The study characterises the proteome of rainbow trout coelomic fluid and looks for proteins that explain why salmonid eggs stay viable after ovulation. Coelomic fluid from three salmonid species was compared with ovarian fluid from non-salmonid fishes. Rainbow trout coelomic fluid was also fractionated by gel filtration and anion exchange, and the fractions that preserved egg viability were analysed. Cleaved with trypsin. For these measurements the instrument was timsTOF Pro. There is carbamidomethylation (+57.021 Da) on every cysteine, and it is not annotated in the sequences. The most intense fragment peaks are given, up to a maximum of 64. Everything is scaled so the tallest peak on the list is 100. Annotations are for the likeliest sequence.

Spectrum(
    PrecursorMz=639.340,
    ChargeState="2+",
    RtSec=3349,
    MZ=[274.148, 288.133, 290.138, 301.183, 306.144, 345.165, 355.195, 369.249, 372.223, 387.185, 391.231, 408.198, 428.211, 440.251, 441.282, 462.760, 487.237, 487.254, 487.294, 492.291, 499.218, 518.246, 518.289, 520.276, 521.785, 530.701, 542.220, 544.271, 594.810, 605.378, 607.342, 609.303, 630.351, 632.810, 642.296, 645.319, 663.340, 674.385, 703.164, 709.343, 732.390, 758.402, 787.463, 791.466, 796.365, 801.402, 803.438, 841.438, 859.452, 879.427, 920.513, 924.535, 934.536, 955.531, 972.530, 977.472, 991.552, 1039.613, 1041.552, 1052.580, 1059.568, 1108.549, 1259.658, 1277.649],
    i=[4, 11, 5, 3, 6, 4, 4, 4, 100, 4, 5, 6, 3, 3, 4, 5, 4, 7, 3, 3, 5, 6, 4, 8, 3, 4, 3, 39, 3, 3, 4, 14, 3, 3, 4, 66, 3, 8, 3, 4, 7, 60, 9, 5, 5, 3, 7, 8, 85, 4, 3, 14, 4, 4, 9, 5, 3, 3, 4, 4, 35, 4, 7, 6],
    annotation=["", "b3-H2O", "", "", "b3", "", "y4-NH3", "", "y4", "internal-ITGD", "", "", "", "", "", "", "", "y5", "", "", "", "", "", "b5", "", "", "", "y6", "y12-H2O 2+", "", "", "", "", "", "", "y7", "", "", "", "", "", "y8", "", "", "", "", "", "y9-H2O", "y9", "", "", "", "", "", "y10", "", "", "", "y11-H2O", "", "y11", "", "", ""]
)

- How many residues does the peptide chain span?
  13 residues long.

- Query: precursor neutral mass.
  The expression (m/z − 1.00728) × 2 evaluates to 1276.665 Da.

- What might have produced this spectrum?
  1. AFSLTITGDPGAK	very high

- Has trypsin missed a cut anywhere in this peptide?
  No missed cleavages.

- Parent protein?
  Complement C3 (c3, P98093, Oncorhynchus mykiss), residues 556 to 568; it is shared, with other genes numbering 8.